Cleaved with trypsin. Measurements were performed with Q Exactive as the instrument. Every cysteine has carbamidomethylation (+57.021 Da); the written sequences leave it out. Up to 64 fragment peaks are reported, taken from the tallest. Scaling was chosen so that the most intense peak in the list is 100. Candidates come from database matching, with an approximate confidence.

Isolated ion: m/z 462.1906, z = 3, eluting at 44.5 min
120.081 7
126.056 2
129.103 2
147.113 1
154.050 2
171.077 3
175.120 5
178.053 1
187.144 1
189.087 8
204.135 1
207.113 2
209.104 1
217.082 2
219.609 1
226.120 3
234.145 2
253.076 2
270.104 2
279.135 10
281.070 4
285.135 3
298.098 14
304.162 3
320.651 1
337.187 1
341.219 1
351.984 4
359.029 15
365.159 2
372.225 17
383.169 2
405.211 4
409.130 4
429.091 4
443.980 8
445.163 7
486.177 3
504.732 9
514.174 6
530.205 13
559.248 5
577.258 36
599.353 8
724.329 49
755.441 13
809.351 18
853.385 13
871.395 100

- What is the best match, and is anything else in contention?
    SECHFFN(deam)GTER - 0.98

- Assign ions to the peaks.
  y1 175.120, y2 304.162, y3 405.211, y5 577.258, y6 724.329, y7 871.395, y8 2+ 504.732, b2 217.082, b4 514.174, y5-H2O 559.248, y7-H2O 853.385, a2 189.087, a4 486.177, internal-CH-CO 270.104, internal-HF 285.135, internal-CH 298.098, internal-CHF 445.163, Imm-F 120.081

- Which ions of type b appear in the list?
  b2 and b4.